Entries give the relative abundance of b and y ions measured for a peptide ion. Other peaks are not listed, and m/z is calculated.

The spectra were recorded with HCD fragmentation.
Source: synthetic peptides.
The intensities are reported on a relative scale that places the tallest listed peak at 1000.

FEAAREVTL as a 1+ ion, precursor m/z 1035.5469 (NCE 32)
<pre>
picco 277.1183: 175 b2
picco 348.1554: 276 b3
picco 419.1925: 64 b4
picco 575.2936: 390 b5
picco 617.3617: 75 y5
picco 688.3988: 60 y6
picco 704.3362: 244 b6
picco 759.4359: 1000 y7
picco 803.4046: 199 b7
picco 904.4523: 159 b8
</pre>

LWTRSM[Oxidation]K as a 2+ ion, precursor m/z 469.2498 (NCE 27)
<pre>
picco 147.1128: 181 y1
picco 300.1707: 259 b2
picco 412.7078: 386 y6^2+
picco 537.2814: 42 y4
picco 557.3195: 57 b4
picco 638.3290: 1000 y5
picco 791.3868: 99 b6
picco 824.4083: 356 y6
</pre>

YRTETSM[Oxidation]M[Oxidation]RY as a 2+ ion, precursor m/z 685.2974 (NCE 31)
<pre>
picco 182.0812: 74 y1
picco 320.1717: 194 b2
picco 338.1823: 93 y2
picco 421.2194: 59 b3
picco 550.2620: 224 b4
picco 603.7657: 1000 y9^2+
picco 651.3097: 93 b5
picco 738.3417: 89 b6
picco 820.3328: 94 y6
picco 885.3771: 128 b7
picco 1050.4231: 116 y8
</pre>

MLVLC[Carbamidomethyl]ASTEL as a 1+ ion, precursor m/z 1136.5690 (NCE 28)
<pre>
picco 245.1318: 440 b2
picco 344.2002: 1000 b3
picco 449.2242: 95 y4
picco 457.2843: 407 b4
picco 520.2613: 88 y5
picco 617.3149: 426 b5
picco 680.2920: 344 y6
picco 688.3521: 742 b6
picco 775.3841: 227 b7
picco 793.3760: 243 y7
picco 876.4318: 85 b8
picco 1005.4744: 115 b9
</pre>

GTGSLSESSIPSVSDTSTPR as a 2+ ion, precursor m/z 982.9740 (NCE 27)
<pre>
picco 159.0764: 3 b2
picco 175.1190: 5 y1
picco 272.1717: 35 y2
picco 303.1299: 14 b4
picco 373.2194: 11 y3
picco 416.2140: 23 b5
picco 460.2514: 11 y4
picco 503.2460: 12 b6
picco 561.2991: 45 y5
picco 580.3013: 15 y11^2+
picco 632.2886: 21 b7
picco 667.3333: 8 y13^2+
picco 676.3260: 18 y6
picco 719.3206: 20 b8
picco 763.3581: 92 y7
picco 806.3527: 28 b9
picco 862.4265: 22 y8
picco 919.4367: 54 b10
picco 949.4585: 34 y9
picco 1016.4895: 5 b11
picco 1046.5112: 1000 y10
picco 1159.5953: 72 y11
picco 1202.5900: 7 b13
picco 1246.6273: 80 y12
picco 1333.6594: 122 y13
picco 1462.7020: 55 y14
picco 1549.7340: 81 y15
picco 1662.8181: 9 y16
</pre>

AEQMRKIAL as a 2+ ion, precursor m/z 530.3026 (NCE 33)
<pre>
picco 132.1019: 279 y1
picco 201.0870: 581 b2
picco 203.1390: 542 y2
picco 316.2231: 35 y3
picco 329.1456: 222 b3
picco 372.6947: 128 b6^2+
picco 429.2367: 1000 b7^2+
picco 430.2628: 486 y7^2+
picco 444.3181: 33 y4
picco 460.1860: 20 b4
picco 464.7553: 672 b8^2+
picco 494.7841: 341 y8^2+
picco 600.4191: 151 y5
picco 616.2872: 148 b5
picco 731.4597: 460 y6
picco 744.3821: 990 b6
picco 857.4662: 536 b7
picco 859.5182: 875 y7
picco 928.5033: 137 b8
picco 988.5608: 64 y8
</pre>

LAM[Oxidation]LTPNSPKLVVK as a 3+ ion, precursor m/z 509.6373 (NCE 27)
<pre>
picco 147.1128: 141 y1
picco 185.1284: 364 b2
picco 246.1812: 86 y2
picco 332.1638: 251 b3
picco 342.2444: 34 y6^2+
picco 345.2496: 20 y3
picco 385.7604: 17 y7^2+
picco 442.7818: 24 y8^2+
picco 445.2479: 37 b4
picco 458.3337: 12 y4
picco 491.3082: 931 y9^2+
picco 535.2892: 9 b10^2+
picco 541.8320: 702 y10^2+
picco 546.2956: 42 b5
picco 591.8312: 12 b11^2+
picco 598.3741: 640 y11^2+
picco 641.3654: 16 b12^2+
picco 671.8918: 1000 y12^2+
picco 683.4814: 92 y6
picco 707.4103: 567 y13^2+
picco 770.5134: 51 y7
picco 884.5564: 39 y8
picco 981.6091: 477 y9
picco 1069.5710: 8 b10
picco 1082.6569: 85 y10
picco 1195.7408: 30 y11
</pre>

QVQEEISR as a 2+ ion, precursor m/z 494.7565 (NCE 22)
<pre>
picco 175.1190: 95 y1
picco 228.1343: 397 b2
picco 262.1510: 763 y2
picco 356.1928: 67 b3
picco 375.2350: 516 y3
picco 381.1931: 587 y6^2+
picco 430.7273: 42 y7^2+
picco 485.2354: 64 b4
picco 504.2776: 610 y4
picco 614.2780: 21 b5
picco 633.3203: 928 y5
picco 761.3788: 1000 y6
picco 860.4472: 42 y7
</pre>

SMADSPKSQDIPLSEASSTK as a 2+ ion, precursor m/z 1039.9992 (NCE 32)
<pre>
picco 147.1128: 67 y1
picco 219.0798: 131 b2
picco 248.1605: 126 y2
picco 290.1169: 55 b3
picco 335.1925: 177 y3
picco 405.1439: 50 b4
picco 422.2245: 245 y4
picco 492.1759: 71 b5
picco 493.2617: 275 y5
picco 524.2242: 12 b10^2+
picco 580.7662: 17 b11^2+
picco 589.2286: 26 b6
picco 622.3043: 105 y6
picco 629.2926: 37 b12^2+
picco 685.8347: 15 b13^2+
picco 709.3363: 217 y7
picco 717.3236: 50 b7
picco 745.8885: 50 y14^2+
picco 794.4149: 355 y15^2+
picco 804.3557: 71 b8
picco 822.4203: 47 y8
picco 837.9308: 230 y16^2+
picco 895.4443: 37 y17^2+
picco 919.4731: 1000 y9
picco 930.9629: 80 y18^2+
picco 932.4142: 65 b9
picco 996.4832: 17 y19^2+
picco 1032.5571: 260 y10
picco 1047.4412: 241 b10
picco 1147.5841: 136 y11
picco 1160.5253: 361 b11
picco 1257.5780: 16 b12
picco 1275.6427: 74 y12
picco 1362.6747: 243 y13
picco 1370.6620: 47 b13
picco 1457.6941: 13 b14
picco 1490.7697: 39 y14
picco 1586.7367: 23 b15
picco 1587.8224: 117 y15
picco 1657.7738: 19 b16
picco 1674.8545: 9 y16
picco 1744.8058: 11 b17
</pre>

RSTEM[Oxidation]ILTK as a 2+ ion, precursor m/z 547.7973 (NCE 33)
<pre>
picco 147.1128: 609 y1
picco 237.6190: 10 b4^2+
picco 244.1404: 25 b2
picco 248.1605: 1000 y2
picco 311.1367: 366 b5^2+
picco 345.1881: 38 b3
picco 361.2445: 261 y3
picco 367.6787: 59 b6^2+
picco 424.2207: 23 b7^2+
picco 474.2307: 318 b4
picco 474.3286: 35 y4
picco 474.7446: 197 b8^2+
picco 621.2661: 935 b5
picco 621.3640: 37 y5
picco 734.3502: 964 b6
picco 847.4342: 474 b7
picco 938.4863: 26 y8
picco 948.4819: 209 b8
</pre>

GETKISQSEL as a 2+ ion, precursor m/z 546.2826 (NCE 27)
<pre>
picco 132.1019: 987 y1
picco 187.0713: 710 b2
picco 261.1445: 182 y2
picco 288.1190: 145 b3
picco 348.1765: 338 y3
picco 372.6980: 78 b7^2+
picco 416.2140: 344 b4
picco 453.2505: 37 y8^2+
picco 476.2351: 116 y4
picco 480.7353: 160 b9^2+
picco 529.2980: 535 b5
picco 563.2672: 142 y5
picco 616.3301: 356 b6
picco 676.3512: 92 y6
picco 744.3887: 768 b7
picco 804.4462: 198 y7
picco 831.4207: 667 b8
picco 905.4938: 634 y8
picco 960.4633: 1000 b9
</pre>

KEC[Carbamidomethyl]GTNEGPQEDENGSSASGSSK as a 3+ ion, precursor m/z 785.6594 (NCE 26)
<pre>
picco 234.1448: 197 y2
picco 378.1983: 200 y4
picco 465.2303: 322 y5
picco 536.2675: 297 y6
picco 551.2351: 334 b10^2+
picco 576.2446: 188 b5
picco 615.7564: 596 b11^2+
picco 623.2995: 508 y7
picco 673.2699: 304 b12^2+
picco 710.3315: 350 y8
picco 740.3134: 522 y15^2+
picco 767.3530: 938 y9
picco 768.8240: 424 y16^2+
picco 794.8126: 315 b14^2+
picco 819.3301: 635 b7
picco 876.3516: 962 b8
picco 881.3959: 1000 y10
picco 1010.4385: 497 y11
picco 1101.4629: 347 b10
picco 1125.4655: 644 y12
picco 1254.5081: 348 y13
</pre>

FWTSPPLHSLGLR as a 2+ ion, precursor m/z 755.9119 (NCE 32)
<pre>
picco 175.1190: 209 y1
picco 334.1550: 391 b2
picco 435.2027: 63 b3
picco 495.2982: 729 y9^2+
picco 538.8142: 57 y10^2+
picco 682.3777: 190 y12^2+
picco 682.3995: 190 y6
picco 892.5363: 281 y8
picco 989.5891: 1000 y9
picco 1076.6211: 261 y10
picco 1177.6688: 587 y11
</pre>